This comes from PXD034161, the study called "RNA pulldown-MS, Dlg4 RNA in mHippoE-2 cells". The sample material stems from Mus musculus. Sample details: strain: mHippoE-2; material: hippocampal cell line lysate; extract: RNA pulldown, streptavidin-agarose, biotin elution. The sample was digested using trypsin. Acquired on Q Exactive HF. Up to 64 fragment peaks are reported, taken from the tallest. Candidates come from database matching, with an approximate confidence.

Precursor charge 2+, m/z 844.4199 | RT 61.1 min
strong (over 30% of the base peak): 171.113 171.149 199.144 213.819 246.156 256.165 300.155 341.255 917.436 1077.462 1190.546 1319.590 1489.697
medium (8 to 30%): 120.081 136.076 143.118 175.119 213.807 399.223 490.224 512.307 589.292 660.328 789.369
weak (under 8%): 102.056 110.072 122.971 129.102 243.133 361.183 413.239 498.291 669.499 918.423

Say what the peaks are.
175.12 -> y1, 246.16 -> y2, 361.18 -> y3, 490.22 -> y4, 589.29 -> y5, 660.33 -> y6, 789.37 -> y7, 917.44 -> y8, 1077.46 -> y9, 1190.55 -> y10, 1319.59 -> y11, 1489.70 -> y13, 199.14 -> b2, 256.17 -> b3, 498.29 -> b5, 171.15 -> a2, 143.12 -> GI-CO internal, 171.11 -> GI internal, 243.13 -> IE internal, 300.16 -> GIE internal, 399.22 -> VGIE internal, 413.24 -> GIEL internal, 102.06 -> immonium E

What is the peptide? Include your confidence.
VVGIELC(cam)QEAVEDAR
Probability: 0.99

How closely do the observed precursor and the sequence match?
m/z (calc) = 844.4196; error = +0.3 ppm.